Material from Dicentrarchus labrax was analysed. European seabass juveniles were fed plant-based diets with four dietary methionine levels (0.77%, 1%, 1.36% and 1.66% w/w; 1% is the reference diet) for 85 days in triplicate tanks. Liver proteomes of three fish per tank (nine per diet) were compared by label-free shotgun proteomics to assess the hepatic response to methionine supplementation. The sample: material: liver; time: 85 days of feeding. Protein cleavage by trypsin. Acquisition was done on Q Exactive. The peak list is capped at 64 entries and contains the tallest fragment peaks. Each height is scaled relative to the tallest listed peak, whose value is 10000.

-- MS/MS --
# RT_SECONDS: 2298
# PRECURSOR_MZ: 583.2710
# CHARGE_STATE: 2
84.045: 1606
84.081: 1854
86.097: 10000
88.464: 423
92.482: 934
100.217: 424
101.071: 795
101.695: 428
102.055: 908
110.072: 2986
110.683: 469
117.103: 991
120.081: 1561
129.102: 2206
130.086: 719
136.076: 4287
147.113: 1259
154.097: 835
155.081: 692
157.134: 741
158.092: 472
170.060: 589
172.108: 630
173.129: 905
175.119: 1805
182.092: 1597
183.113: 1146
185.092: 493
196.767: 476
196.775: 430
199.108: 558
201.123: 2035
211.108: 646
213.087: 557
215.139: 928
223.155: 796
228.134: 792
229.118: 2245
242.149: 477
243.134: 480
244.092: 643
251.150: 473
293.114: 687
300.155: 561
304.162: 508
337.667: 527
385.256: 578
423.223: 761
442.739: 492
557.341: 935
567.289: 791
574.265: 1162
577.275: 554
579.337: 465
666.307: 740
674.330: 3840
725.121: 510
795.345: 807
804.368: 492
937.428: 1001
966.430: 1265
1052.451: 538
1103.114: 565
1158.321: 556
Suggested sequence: IDAAENEFEK
Chance of being right: 99%
PTMs: none | Chemical formula: C50H76N12O20 | Monoisotopic mass: 1164.5299 Da | Precursor mass error: -2.1 ppm | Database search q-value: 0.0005 | Protein match: Protein transport protein Sec31A (sec31a, A0A8C4HUC2) | Organism: Dicentrarchus labrax | Neutral mass: 1164.527 Da | Order not fixed by the main ion series: N6-E7, F8-E9
Assignments: imm. E-H2O (84.045) | imm. K-NH3 (84.081) | imm. L/I (86.097) | imm. E (102.055) | imm. F (120.081) | y1-H2O (129.102) | y1-NH3 (130.086) | y1 (147.113) | a2 (201.123) | b2-H2O (211.108) | b2 (229.118) | b3 (300.155) | y3 (423.223) | parent-H2O++ (574.265) | y5 (666.307) | y6 (795.345) | y8 (937.428) | y9 (1052.451)